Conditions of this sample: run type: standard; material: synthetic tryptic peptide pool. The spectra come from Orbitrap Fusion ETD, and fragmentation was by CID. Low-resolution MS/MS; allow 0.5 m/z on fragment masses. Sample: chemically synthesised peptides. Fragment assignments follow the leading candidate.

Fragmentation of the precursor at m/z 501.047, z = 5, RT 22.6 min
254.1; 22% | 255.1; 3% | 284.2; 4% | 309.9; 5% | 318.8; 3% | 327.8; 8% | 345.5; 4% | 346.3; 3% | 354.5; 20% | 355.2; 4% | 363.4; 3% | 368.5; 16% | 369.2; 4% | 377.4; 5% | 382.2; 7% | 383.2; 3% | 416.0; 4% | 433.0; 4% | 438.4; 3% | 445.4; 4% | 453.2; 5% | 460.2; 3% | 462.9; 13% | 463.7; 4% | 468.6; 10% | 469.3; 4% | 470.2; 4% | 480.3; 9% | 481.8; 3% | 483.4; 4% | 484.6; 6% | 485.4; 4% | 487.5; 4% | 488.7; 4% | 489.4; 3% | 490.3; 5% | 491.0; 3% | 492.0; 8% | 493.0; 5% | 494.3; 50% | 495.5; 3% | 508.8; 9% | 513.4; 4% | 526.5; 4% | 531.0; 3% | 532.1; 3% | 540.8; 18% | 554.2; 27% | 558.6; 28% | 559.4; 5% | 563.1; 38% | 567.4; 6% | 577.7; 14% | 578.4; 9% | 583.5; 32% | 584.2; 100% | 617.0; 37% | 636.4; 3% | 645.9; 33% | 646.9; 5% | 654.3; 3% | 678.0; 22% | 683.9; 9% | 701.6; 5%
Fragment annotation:
ion	m/z
y4	460.2
y11(3+)	468.6
y15(3+)	617.0
y16(3+)	645.9
y17(3+)	683.9
b2	254.1
b3	382.2
b4	453.2
b5	567.4
b6	654.3
b12(2+)	678.0
y13(3+) or b10-H2O(2+)	540.8
b3 M+1	383.2
Best hit: RPQANSVESEQKEEWDKDVAR
Estimated confidence: near certain
Next best: nothing close
PTMs: none; Molecular formula: C104H165N33O39; Monoisotopic mass: 2500.1942 Da; Matched intensity: 25%; Bonds covered: 8 of 20; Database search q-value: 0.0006; Precursor neutral mass: 2500.199 Da; Order not shown by the fragments: R1-P2, V7-E10, Q11-K12, E13-K17, D18-R21